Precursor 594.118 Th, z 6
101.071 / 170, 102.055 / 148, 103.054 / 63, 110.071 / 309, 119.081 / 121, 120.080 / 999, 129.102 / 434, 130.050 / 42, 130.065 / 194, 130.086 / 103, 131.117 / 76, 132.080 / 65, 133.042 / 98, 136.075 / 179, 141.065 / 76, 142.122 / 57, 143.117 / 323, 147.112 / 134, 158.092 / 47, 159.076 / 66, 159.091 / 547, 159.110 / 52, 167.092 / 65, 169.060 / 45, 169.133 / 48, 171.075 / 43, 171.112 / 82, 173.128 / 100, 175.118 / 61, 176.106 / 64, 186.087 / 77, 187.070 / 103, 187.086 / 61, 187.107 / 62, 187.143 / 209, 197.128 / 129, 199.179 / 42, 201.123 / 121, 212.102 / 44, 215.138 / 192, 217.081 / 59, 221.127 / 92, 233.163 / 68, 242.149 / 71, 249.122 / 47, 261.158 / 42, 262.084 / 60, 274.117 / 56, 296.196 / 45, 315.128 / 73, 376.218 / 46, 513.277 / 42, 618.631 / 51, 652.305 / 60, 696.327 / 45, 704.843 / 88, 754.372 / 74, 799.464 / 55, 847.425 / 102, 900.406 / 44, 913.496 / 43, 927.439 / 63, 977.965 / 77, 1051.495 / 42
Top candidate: LTVDTDSWLQGEIFTC[Carbamidomethyl]SVVHEALHNH[Carbamidomethyl]HTQK
Estimated confidence: 15%
Runners-up: LTVDTDSWLQGEIFTC[Carbamidomethyl]SVVHEALH[Carbamidomethyl]NHHTQK - 10%; LTVDTDSWLQGEIFTC[Carbamidomethyl]SVVH[Carbamidomethyl]EALHNHHTQK - 10%
Positional isomers that this scan does not fully resolve.
Neutral mass: 3558.664 Da
What each peak is for the first candidate:
ion	m/z
y1 +K	147.11
y3 +TQ	376.22
y4 +H	513.28
y11^2	704.84
y12^2 +V	754.37
y14^2 +SV	847.43
y15^2 +C[Carbamidomethyl]	927.44
y15^3	618.63
y16^2 +T	977.97
y16^3	652.31
y17^2 +F	1051.50
b2 +LT	215.14
y1-H2O	129.10
y1-NH3	130.09
y11-NH3^2	696.33
b2-H2O	197.13
b3-H2O	296.20
b8-H2O	900.41
a2	187.14
int. QG-CO	158.09
int. GE-CO	159.08
int. SV-CO	159.11
int. GE-H2O	169.06
int. TV-CO	173.13
int. QG	186.09
int. GE	187.07
int. SV	187.11
int. TV	201.12
int. DT	217.08
int. FT-CO	221.13
int. IF-CO	233.16
int. LQ	242.15
int. FT	249.12
int. IF	261.16
int. TC[Carbamidomethyl]	262.08
int. SW	274.12
int. QGE	315.13
imm. Q	101.07
imm. E	102.06
imm. H	110.07
imm. F	120.08
imm. C(cam)	133.04
imm. W	159.09

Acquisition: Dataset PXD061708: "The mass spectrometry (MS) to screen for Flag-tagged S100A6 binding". The sample analysed here came from Homo sapiens. Sample details: strain: HEK-293T; material: cell lysate; treatment: anti-Flag pull-down of Flag-S100A6; genotype: overexpression of Flag-S100A6; extract: anti-Flag immunoprecipitate, SDS-PAGE gel band. The proteins underwent trypsin digestion. Setup: Q Exactive, HCD.